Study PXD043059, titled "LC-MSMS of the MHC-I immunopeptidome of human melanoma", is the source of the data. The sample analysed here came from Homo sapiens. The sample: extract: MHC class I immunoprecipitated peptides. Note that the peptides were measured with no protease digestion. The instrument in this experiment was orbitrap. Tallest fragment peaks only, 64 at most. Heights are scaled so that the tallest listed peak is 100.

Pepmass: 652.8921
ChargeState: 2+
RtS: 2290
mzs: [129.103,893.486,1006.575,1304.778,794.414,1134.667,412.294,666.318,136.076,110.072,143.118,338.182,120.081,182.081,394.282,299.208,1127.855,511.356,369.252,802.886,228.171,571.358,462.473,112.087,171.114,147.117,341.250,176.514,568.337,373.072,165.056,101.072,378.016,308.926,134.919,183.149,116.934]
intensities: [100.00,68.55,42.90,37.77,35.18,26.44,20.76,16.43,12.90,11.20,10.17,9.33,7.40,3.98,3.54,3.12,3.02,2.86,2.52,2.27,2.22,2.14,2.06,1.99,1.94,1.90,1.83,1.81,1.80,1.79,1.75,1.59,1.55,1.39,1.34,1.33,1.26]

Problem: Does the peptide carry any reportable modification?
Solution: No reportable modification.

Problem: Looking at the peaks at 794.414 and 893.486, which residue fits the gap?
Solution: The gap equals 99.072 and corresponds to valine (V), which has a residue mass of 99.068.

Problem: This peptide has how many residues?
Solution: Residue count: 11.

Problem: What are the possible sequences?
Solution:
  AVKIVKNVDRY - almost certain, 99%

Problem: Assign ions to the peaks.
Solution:
893.486 → y(7)
1006.575 → y(8)
1304.778 → precursor
794.414 → y(6)
1134.667 → y(9)
412.294 → b(4)
666.318 → y(5)
136.076 → Imm-Y
143.118 → a(2)
338.182 → y(2)
182.081 → y(1)
394.282 → b(4)-H2O
299.208 → b(3)
511.356 → b(5)
228.171 → VK internal
112.087 → Imm-R-NH3
171.114 → b(2)

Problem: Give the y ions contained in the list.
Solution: y1, y2, y5, y6, y7, y8 and y9.

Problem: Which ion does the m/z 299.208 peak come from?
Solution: m/z 299.208 is assigned as b(3), that is, the first 3 residues (AVK), charge 1+.

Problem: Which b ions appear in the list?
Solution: b2, b3, b4 and b5.